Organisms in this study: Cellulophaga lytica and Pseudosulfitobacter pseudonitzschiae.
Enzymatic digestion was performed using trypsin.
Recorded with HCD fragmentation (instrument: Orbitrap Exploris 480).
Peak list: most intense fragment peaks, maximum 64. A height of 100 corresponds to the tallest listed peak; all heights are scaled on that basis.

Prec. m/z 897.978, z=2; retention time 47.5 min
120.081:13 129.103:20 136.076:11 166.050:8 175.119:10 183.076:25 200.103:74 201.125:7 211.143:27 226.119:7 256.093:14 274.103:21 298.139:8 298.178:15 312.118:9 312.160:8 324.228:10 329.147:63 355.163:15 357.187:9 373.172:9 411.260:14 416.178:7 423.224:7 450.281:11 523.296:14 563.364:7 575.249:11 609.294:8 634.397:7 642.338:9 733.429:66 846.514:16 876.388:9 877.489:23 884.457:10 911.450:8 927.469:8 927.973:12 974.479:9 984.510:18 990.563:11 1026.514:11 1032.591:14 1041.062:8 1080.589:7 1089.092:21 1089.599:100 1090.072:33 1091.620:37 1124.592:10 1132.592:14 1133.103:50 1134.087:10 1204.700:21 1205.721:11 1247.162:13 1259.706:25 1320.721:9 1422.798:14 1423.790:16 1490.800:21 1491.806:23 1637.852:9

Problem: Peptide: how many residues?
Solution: Number of residues: 17.

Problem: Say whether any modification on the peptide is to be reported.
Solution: No reportable modification.

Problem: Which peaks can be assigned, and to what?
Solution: 523.30 is y5; 733.43 is y7; 846.51 is y8; 1032.59 is y9; 1089.60 is y10; 1259.71 is y12; 1422.80 is y13; 274.10 is b3; 373.17 is b4; 129.10 is y1-H2O; 256.09 is b3-H2O; 355.16 is b4-H2O; 575.25 is b6-H2O; 324.23 is internal LPL; 136.08 is Y immonium; 1423.79 is y13 isotope

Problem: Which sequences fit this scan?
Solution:
1. GDTVYGIGWLPLGGYVK - 0.99

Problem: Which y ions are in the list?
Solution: y5, y7, y8, y9, y10, y12 and y13.

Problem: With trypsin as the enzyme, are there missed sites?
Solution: No missed cleavages.